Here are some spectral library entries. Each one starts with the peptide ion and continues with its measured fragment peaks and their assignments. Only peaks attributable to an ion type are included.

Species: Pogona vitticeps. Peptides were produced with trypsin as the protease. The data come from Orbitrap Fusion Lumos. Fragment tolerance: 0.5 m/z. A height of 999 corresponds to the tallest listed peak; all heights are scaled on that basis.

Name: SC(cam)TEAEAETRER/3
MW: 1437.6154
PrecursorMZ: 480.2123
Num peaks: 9
175.2 24 y1
220.1 24 a2
248.1 65 b2
281.3 47 y4^2
381.4 62 y6^2
545.8 268 y9^2
596.5 999 y10^2
676.5 79 y11^2
944.5 32 y8-NH3
Conf.: 99%

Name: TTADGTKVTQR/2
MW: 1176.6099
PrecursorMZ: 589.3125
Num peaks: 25
175.2 284 y1 or a2
185.2 129 b2-H2O
203.1 230 b2
256.2 126 b3-H2O
389.2 159 b4
395.4 308 y7^2
404.3 221 y3
452.8 271 y8^2
488.6 999 y9^2
502.3 67 b10^2
503.4 281 y4
539.1 610 y10^2
547.3 75 b6
580.3 323 parent-H2O^2
631.5 309 y5
732.5 180 y6
756.5 72 b8-H2O
774.5 139 b8
789.5 725 y7
790.4 69 y7 M+1
886.5 65 y8-H2O
904.5 561 y8
957.6 109 y9-H2O
975.6 942 y9
1003.5 69 b10
Conf.: 99%

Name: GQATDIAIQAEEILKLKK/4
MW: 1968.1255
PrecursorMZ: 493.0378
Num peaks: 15
473.2 184 b5
498.5 115 y4-H2O
536.5 709 y9^2
586.6 522 b6
612.5 191 y5-NH3
629.6 466 y5
639.5 672 b7-H2O
692.7 999 y12^2
742.6 319 y6
749.3 319 y13^2
806.8 516 y14^2
871.6 474 y7
1000.7 511 y8
1071.7 857 y9
1199.7 247 y10
Conf.: 99%

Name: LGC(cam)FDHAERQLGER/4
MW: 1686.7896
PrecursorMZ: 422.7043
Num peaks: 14
175.2 73 y1
361.3 59 y3
366.1 135 y9^3 or b6^2
404.4 107 y10^3
444.4 80 y7^2
453.5 167 y11^3
480.0 303 y8^2
506.8 367 y12^3
525.9 999 y13^3
548.4 518 y9^2
602.4 50 y5
606.0 468 y10^2
670.6 115 y11-H2O^2
679.6 932 y11^2
Conf.: 99%

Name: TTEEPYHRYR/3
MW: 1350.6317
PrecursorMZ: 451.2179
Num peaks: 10
175.2 182 y1
185.2 66 b2-H2O
203.2 82 b2
446.4 833 y6^2
501.7 106 y7-H2O^2
511.0 465 y7^2
566.5 306 y8-H2O^2
575.5 999 y8^2
626.0 594 y9^2
631.5 107 y4
Conf.: 99%

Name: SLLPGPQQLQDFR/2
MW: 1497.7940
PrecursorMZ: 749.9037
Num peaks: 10
173.1 61 a2
201.1 121 b2
322.2 140 y2
516.2 142 y8^2
593.5 999 y10^2
649.8 139 y11^2
806.4 99 y6
1031.6 112 y8
1088.6 149 y9
1185.6 723 y10
Conf.: 99%